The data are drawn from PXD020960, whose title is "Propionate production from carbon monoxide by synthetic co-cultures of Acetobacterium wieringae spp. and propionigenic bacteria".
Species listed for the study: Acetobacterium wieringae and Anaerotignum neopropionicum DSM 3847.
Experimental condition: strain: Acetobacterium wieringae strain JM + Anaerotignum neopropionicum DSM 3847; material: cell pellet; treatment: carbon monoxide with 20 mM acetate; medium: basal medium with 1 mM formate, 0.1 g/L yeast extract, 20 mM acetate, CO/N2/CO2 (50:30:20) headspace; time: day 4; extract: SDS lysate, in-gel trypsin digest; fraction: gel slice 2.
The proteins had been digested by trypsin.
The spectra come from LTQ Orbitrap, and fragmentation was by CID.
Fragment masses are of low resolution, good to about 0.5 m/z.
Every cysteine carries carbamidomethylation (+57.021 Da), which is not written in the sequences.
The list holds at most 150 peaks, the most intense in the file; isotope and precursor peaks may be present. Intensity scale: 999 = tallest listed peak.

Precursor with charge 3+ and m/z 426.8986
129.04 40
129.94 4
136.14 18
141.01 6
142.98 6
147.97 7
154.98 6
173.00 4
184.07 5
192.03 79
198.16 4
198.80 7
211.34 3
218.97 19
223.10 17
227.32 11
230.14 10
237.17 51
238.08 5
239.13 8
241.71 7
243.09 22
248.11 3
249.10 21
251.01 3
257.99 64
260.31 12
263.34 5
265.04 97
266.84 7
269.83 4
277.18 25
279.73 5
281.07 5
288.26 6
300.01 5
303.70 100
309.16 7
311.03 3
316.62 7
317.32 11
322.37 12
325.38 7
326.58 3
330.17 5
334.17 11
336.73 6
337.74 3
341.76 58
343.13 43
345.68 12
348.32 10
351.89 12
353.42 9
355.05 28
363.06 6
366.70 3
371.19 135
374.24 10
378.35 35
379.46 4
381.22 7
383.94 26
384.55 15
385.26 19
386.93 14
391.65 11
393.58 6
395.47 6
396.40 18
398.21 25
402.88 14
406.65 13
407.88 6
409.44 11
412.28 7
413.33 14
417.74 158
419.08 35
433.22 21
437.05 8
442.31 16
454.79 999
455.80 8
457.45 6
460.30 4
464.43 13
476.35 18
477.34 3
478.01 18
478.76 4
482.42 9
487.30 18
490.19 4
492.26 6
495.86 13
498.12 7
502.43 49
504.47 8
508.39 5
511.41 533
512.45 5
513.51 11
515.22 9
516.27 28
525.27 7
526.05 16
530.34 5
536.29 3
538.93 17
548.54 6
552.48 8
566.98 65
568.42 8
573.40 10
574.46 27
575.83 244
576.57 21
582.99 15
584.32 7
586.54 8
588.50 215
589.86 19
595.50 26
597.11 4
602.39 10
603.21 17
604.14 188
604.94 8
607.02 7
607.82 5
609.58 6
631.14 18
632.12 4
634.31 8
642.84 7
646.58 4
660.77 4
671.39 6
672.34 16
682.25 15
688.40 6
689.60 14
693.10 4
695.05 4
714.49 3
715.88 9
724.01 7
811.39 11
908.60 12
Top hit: AGELPEGSHILR
Certainty: 0.99
Modified residues: none | Formula: C55H91N17O18 | Calculated monoisotopic mass: 1277.6728 Da | Intensity explained: 56% | Bonds covered: 5 of 11 | Measured neutral mass: 1277.674 Da | Order not shown by the fragments: P5-E6, G7-R12
Interpreted peaks: y8++ at 454.79, y9++ at 511.41, y10++ at 575.83, y11++ at 604.14, b4+ or b8++ at 371.19, y8+++ at 303.70, y10-H2O++ at 566.98, b3+ at 257.99, y6++ at 341.76, y9-H2O++ at 502.43, a4+ at 343.13, b2+ at 129.04